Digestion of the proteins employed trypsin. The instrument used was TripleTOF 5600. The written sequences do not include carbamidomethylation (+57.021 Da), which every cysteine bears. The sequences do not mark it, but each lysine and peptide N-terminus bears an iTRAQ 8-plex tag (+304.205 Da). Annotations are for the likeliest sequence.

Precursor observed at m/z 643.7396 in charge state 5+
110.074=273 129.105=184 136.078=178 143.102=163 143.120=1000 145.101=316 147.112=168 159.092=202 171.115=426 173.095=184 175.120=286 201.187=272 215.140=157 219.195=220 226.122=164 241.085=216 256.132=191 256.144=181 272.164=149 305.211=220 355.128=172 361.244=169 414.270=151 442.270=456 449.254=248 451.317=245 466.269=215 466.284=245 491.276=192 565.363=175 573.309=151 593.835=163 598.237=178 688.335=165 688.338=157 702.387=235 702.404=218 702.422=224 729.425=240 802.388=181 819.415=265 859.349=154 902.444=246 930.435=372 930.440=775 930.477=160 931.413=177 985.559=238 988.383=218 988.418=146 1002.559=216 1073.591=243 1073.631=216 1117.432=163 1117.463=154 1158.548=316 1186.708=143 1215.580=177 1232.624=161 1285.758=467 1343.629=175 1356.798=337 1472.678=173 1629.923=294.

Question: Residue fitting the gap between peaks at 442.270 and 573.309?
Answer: The interval measures 131.039 and matches methionine (M), residue mass 131.040.

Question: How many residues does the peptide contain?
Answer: 27 residues long.

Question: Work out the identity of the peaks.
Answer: b6 = 930.44, y11 = 1285.76, b1 = 442.27, int. AV = 171.12, y12 = 1356.80, b8 = 1158.55, y15 = 1629.92, y1 = 175.12, imm(H) = 110.07, y4-NH3 = 449.25, a6 = 902.44, y4 = 466.28, y9 = 1073.59, y13 2+ = 729.43, tag ion = 305.21, y6-NH3 = 702.40, y8 = 1002.56, imm(W) = 159.09, b5 = 802.39, b9 = 1215.58, b10 = 1343.63, b11 = 1472.68, y10 2+ = 593.84, b3 = 688.34, int. IT = 215.14, b2 = 573.31, a1 = 414.27, y10 = 1186.71

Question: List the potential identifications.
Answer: HMDGGQIDGQEITATAVLAPWPRPPPR (prob. 0.99)

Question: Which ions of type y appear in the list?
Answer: y1, y4, y8, y9, y10, y11, y12, y13 and y15.

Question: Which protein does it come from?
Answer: RNA-binding protein with serine-rich domain 1 (SRSF6, A0ABI7WDB4), residues 370 to 396.

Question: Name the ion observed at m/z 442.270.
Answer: That peak, m/z 442.270, is b1: the first residue (H), charge 1+.

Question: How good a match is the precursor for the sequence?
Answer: Theoretical m/z = 643.7405, thus error = -1.4 ppm.